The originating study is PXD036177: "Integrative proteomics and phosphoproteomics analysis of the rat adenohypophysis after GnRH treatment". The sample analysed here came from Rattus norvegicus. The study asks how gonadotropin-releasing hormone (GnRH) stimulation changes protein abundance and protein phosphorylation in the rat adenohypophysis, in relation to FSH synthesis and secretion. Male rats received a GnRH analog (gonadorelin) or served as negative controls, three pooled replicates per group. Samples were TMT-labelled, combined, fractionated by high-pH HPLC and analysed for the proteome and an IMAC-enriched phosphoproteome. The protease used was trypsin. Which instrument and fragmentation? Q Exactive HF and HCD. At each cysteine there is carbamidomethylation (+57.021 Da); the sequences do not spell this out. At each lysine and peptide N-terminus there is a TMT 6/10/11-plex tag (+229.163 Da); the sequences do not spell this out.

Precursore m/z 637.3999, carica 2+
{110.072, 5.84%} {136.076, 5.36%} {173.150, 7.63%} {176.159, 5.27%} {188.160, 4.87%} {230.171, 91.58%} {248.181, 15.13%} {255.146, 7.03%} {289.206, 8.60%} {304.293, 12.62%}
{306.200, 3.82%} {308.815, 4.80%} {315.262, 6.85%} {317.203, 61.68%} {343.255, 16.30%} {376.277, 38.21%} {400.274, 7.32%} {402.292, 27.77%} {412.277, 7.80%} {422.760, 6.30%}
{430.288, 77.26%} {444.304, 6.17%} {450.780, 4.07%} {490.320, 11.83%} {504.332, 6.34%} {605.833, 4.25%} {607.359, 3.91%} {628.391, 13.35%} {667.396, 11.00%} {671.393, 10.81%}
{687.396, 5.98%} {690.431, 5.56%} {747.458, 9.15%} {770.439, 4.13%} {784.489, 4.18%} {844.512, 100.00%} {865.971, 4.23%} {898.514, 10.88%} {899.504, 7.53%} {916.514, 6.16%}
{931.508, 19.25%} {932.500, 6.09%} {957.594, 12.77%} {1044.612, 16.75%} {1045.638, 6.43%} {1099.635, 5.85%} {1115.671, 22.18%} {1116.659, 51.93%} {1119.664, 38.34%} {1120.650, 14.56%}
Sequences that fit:
- SLPGSINK - 99%
PTMs: only the fixed ones
Molecular formula: C51[13C]8H102N12[15N]2O16
Calculated mass: 1272.7807 Da
Intensity explained: 58%
Cleavages seen: 7 of 7
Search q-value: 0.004
Protein match: Complement C3 (C3, P01026)
Species: Rattus norvegicus
Precursor neutral mass: 1272.785 Da
Cleavage: one end was not made by the enzyme
Residues the ladder does not order: none
Peak labels: 844.512 (y6), 230.171 (whole tag), 430.288 (b2), 317.203 (b1), 376.277 (y1), 402.292 (a2), 628.391 (prec-H2O^2), 957.594 (y7), 490.320 (y2), 898.514 (b7), 671.393 (b5), 747.458 (y5), 289.206 (a1), 412.277 (b2-H2O), 422.760 (y6^2), 690.431 (y4)